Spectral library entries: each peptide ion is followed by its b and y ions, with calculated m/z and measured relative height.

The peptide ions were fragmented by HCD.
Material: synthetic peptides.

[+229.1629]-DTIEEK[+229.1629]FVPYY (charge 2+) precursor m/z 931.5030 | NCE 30
mass=345.14 | intensity=4 | ion=y2 / mass=345.20 | intensity=6 | ion=b1 / mass=442.20 | intensity=15 | ion=y3 /
mass=446.24 | intensity=2 | ion=b2 / mass=541.27 | intensity=2 | ion=y4 / mass=559.33 | intensity=1 | ion=b3 /
mass=587.84 | intensity=7 | ion=b6^2+ / mass=661.37 | intensity=37 | ion=b7^2+ / mass=688.37 | intensity=3 | ion=b4 /
mass=710.91 | intensity=100 | ion=b8^2+ / mass=759.43 | intensity=4 | ion=b9^2+ / mass=817.41 | intensity=3 | ion=b5 /
mass=840.97 | intensity=13 | ion=b10^2+ / mass=1045.59 | intensity=2 | ion=y6 / mass=1174.63 | intensity=3 | ion=y7 /
mass=1303.68 | intensity=1 | ion=y8 / mass=1321.74 | intensity=5 | ion=b7 / mass=1420.81 | intensity=10 | ion=b8 /
mass=1517.81 | intensity=1 | ion=y10

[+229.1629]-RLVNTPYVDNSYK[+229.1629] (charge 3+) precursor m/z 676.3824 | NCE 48
mass=193.64 | intensity=38 | ion=b1^2+ / mass=250.18 | intensity=7 | ion=b2^2+ / mass=299.72 | intensity=5 | ion=b3^2+ /
mass=356.74 | intensity=27 | ion=b4^2+ / mass=376.28 | intensity=100 | ion=y1 / mass=386.27 | intensity=40 | ion=b1 /
mass=407.26 | intensity=14 | ion=b5^2+ / mass=455.79 | intensity=17 | ion=b6^2+ / mass=499.36 | intensity=9 | ion=b2 /
mass=537.32 | intensity=10 | ion=b7^2+ / mass=539.34 | intensity=32 | ion=y2 / mass=598.42 | intensity=11 | ion=b3 /
mass=626.37 | intensity=21 | ion=y3 / mass=712.47 | intensity=19 | ion=b4 / mass=740.41 | intensity=12 | ion=y4 /
mass=813.51 | intensity=5 | ion=b5 / mass=855.44 | intensity=7 | ion=y5 / mass=954.51 | intensity=2 | ion=y6

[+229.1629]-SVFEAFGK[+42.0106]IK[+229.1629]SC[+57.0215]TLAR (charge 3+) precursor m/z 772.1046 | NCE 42
mass=175.12 | intensity=100 | ion=y1 / mass=246.16 | intensity=13 | ion=y2 / mass=317.20 | intensity=96 | ion=b1 /
mass=359.24 | intensity=8 | ion=y3 / mass=416.27 | intensity=61 | ion=b2 / mass=460.29 | intensity=12 | ion=y4 /
mass=563.34 | intensity=40 | ion=b3 / mass=589.35 | intensity=5 | ion=y8^2+ / mass=620.32 | intensity=7 | ion=y5 /
mass=674.40 | intensity=11 | ion=y9^2+ / mass=692.38 | intensity=72 | ion=b4 / mass=702.91 | intensity=10 | ion=y10^2+ /
mass=707.35 | intensity=32 | ion=y6 / mass=763.42 | intensity=54 | ion=b5 / mass=776.45 | intensity=15 | ion=y11^2+ /
mass=804.48 | intensity=8 | ion=b10^2+ / mass=811.97 | intensity=17 | ion=y12^2+ / mass=848.00 | intensity=7 | ion=b11^2+ /
mass=876.49 | intensity=7 | ion=y13^2+ / mass=910.49 | intensity=21 | ion=b6 / mass=928.01 | intensity=6 | ion=b12^2+ /
mass=950.02 | intensity=14 | ion=y14^2+ / mass=967.51 | intensity=15 | ion=b7 / mass=999.56 | intensity=8 | ion=y15^2+ /
mass=1064.61 | intensity=15 | ion=y7 / mass=1070.60 | intensity=6 | ion=b15^2+ / mass=1137.61 | intensity=15 | ion=b8 /
mass=1177.69 | intensity=8 | ion=y8 / mass=1404.82 | intensity=14 | ion=y10 / mass=1551.89 | intensity=5 | ion=y11

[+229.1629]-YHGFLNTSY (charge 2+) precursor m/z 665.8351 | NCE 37
mass=182.08 | intensity=19 | ion=y1 / mass=269.11 | intensity=14 | ion=y2 / mass=367.69 | intensity=77 | ion=b4^2+ /
mass=370.16 | intensity=2 | ion=y3 / mass=393.23 | intensity=27 | ion=b1 / mass=424.24 | intensity=27 | ion=b5^2+ /
mass=481.26 | intensity=29 | ion=b6^2+ / mass=530.29 | intensity=39 | ion=b2 / mass=531.78 | intensity=3 | ion=b7^2+ /
mass=587.31 | intensity=100 | ion=b3 / mass=734.38 | intensity=99 | ion=b4 / mass=847.47 | intensity=31 | ion=b5 /
mass=961.51 | intensity=21 | ion=b6

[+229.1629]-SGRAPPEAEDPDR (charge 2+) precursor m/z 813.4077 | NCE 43
mass=175.12 | intensity=62 | ion=y1 / mass=290.15 | intensity=2 | ion=y2 / mass=317.20 | intensity=2 | ion=b1 /
mass=374.22 | intensity=1 | ion=b2 / mass=387.20 | intensity=100 | ion=y3 / mass=462.76 | intensity=2 | ion=b7^2+ /
mass=502.23 | intensity=3 | ion=y4 / mass=530.32 | intensity=12 | ion=b3 / mass=562.80 | intensity=2 | ion=b9^2+ /
mass=601.36 | intensity=5 | ion=b4 / mass=620.31 | intensity=13 | ion=b10^2+ / mass=702.31 | intensity=3 | ion=y6 /
mass=726.35 | intensity=3 | ion=b12^2+ / mass=924.51 | intensity=4 | ion=b7 / mass=995.55 | intensity=1 | ion=b8 /
mass=1025.45 | intensity=3 | ion=y9 / mass=1124.59 | intensity=3 | ion=b9 / mass=1239.62 | intensity=15 | ion=b10

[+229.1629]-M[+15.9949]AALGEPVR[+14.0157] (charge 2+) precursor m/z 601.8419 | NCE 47
mass=189.13 | intensity=100 | ion=y1 / mass=288.20 | intensity=2 | ion=y2 / mass=377.21 | intensity=6 | ion=b1 /
mass=385.26 | intensity=60 | ion=y3 / mass=448.24 | intensity=5 | ion=b2 / mass=514.30 | intensity=2 | ion=y4 /
mass=519.28 | intensity=7 | ion=b3 / mass=571.32 | intensity=9 | ion=y5 / mass=632.36 | intensity=3 | ion=b4 /
mass=684.40 | intensity=6 | ion=y6 / mass=689.39 | intensity=4 | ion=b5 / mass=755.44 | intensity=17 | ion=y7 /
mass=818.43 | intensity=3 | ion=b6 / mass=826.48 | intensity=18 | ion=y8

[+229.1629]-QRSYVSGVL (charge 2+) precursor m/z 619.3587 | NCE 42
mass=132.10 | intensity=24 | ion=y1 / mass=231.17 | intensity=15 | ion=y2 / mass=358.23 | intensity=13 | ion=b1 /
mass=382.72 | intensity=30 | ion=b4^2+ / mass=432.25 | intensity=19 | ion=b5^2+ / mass=475.77 | intensity=49 | ion=b6^2+ /
mass=504.28 | intensity=100 | ion=b7^2+ / mass=514.33 | intensity=8 | ion=b2 / mass=553.81 | intensity=14 | ion=b8^2+ /
mass=601.36 | intensity=4 | ion=b3 / mass=764.43 | intensity=11 | ion=b4 / mass=863.49 | intensity=8 | ion=b5 /
mass=880.49 | intensity=3 | ion=y8 / mass=950.53 | intensity=8 | ion=b6 / mass=1007.55 | intensity=39 | ion=b7 /
mass=1106.62 | intensity=2 | ion=b8